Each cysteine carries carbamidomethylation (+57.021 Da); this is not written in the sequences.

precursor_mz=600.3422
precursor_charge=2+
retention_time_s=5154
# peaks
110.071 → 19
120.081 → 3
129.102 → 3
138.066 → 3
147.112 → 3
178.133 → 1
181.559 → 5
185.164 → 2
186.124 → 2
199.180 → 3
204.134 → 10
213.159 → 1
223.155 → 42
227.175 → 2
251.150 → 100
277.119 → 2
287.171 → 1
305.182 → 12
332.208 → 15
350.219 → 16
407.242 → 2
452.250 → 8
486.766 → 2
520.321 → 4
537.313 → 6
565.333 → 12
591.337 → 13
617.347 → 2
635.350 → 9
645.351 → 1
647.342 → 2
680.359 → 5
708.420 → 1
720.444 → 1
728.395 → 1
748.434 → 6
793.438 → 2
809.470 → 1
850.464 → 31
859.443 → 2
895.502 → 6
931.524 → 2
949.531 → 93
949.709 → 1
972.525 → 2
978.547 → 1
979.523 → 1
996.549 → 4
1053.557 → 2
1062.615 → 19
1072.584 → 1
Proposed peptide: HLVGIDIFTGK
Conf.: 99%
Mods: none; Elemental formula: C56H90N14O15; Peptide ends: one end was not made by the enzyme; Order taken from the database: none
Identified fragments:
y1: 147.11
y2: 204.13
y3: 305.18
y4: 452.25
y5: 565.33
y6: 680.36
y7: 793.44
y8: 850.46
y9: 949.53
y10: 1062.62
b2: 251.15
b3: 350.22
b4: 407.24
b5: 520.32
b6: 635.35
b7: 748.43
b8: 895.50
b9: 996.55
y1-H2O: 129.10
y2-H2O: 186.12
y3-H2O: 287.17
y9-H2O: 931.52
b3-H2O: 332.21
b9-H2O: 978.55
a2: 223.16
a7: 720.44
prec-H2O 2+: 591.34
internal LV-CO: 185.16
internal LV: 213.16
immonium H: 110.07
immonium F: 120.08

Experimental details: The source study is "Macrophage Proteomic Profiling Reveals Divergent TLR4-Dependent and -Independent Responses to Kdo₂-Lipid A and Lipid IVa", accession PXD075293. The sample derives from Mus musculus. Sample conditions: strain: immortalized bone-marrow-derived macrophages (iBMDM); material: cells; genotype: AOAH knockout; treatment: Pam3CSK4 priming then transfected Kdo2-lipid A (double stimulation); time: 6 h priming then 24 h transfection. The enzyme used for digestion was trypsin. Mass spectrometer LTQ Orbitrap Elite, fragmentation HCD.